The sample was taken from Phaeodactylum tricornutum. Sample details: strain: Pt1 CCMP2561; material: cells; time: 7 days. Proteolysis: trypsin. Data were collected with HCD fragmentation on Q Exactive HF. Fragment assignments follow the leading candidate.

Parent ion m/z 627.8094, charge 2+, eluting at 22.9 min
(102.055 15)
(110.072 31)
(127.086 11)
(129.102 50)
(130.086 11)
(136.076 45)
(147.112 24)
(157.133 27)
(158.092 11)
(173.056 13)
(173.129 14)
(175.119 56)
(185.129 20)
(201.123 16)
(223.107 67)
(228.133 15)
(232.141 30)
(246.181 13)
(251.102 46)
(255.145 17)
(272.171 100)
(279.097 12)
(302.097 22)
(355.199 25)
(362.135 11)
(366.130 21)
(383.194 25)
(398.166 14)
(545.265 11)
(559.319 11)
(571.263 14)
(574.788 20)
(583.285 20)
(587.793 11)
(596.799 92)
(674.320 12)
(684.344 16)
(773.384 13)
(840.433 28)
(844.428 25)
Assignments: 102.055 -> Imm-E, 110.072 -> Imm-H, 158.092 -> y1-NH3, 173.056 -> b2, 175.119 -> y1, 232.141 -> y2, 302.097 -> b3, 840.433 -> y8
Best candidate: DGEIGVLHSDGR
Certainty: confident
Mods: none; Elemental formula: C51H83N17O20; Monoisotopic mass: 1253.6000 Da; From protein: Glutamine--fructose-6-phosphate aminotransferase [isomerizing] (GFA1, B7G6T5); Position in protein: 200-211; Species: Phaeodactylum tricornutum; Measured neutral mass: 1253.604 Da